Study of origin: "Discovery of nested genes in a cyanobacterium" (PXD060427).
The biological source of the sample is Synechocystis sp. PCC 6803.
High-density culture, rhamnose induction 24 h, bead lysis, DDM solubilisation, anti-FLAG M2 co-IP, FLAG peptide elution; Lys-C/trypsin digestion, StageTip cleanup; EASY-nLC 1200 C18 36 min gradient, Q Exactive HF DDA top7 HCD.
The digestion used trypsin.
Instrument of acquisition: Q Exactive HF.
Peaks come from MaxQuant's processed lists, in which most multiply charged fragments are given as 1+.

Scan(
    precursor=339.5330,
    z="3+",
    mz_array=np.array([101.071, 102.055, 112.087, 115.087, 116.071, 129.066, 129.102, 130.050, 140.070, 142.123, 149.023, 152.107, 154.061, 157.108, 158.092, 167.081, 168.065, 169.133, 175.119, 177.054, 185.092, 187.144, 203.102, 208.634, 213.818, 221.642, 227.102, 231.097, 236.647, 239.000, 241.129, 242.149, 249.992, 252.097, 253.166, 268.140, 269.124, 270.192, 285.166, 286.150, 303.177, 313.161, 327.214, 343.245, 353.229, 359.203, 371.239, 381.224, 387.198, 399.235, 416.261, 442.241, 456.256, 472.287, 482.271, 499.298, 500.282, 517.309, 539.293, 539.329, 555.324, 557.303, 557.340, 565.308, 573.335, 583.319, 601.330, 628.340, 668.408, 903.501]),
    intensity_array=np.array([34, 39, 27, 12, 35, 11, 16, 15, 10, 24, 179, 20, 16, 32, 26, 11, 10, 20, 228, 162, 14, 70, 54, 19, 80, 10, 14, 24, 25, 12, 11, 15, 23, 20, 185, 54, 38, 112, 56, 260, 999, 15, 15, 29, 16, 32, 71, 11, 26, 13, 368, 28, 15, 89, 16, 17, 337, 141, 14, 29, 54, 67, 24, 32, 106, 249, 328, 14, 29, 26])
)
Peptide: LRTETIQR
Reliability: 0.99
Other possibilities: none in contention
Modified residues: none | Elemental formula: C42H77N15O14 | Matched intensity: 76% | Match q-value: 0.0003 | Source protein: Flotillin family inner membrane protein sll1021 (sll1021, P72929) | Species: Synechocystis sp.
Annotation:
175.12,y1
303.18,y2
416.26,y3
208.63,y3^2
517.31,y4
903.50,y7
270.19,b2
371.24,b3
500.28,b4
601.33,b5
157.11,y1-H2O
158.09,y1-NH3
285.17,y2-H2O
286.15,y2-NH3
399.24,y3-NH3
499.30,y4-H2O
628.34,y5-H2O
253.17,b2-NH3
353.23,b3-H2O
482.27,b4-H2O
583.32,b5-H2O
343.25,a3
472.29,a4
573.34,a5
203.10,TE-CO internal
231.10,TE internal
242.15,IQ internal
387.20,RTE internal
101.07,immonium Q
102.06,immonium E
112.09,immonium R-NH3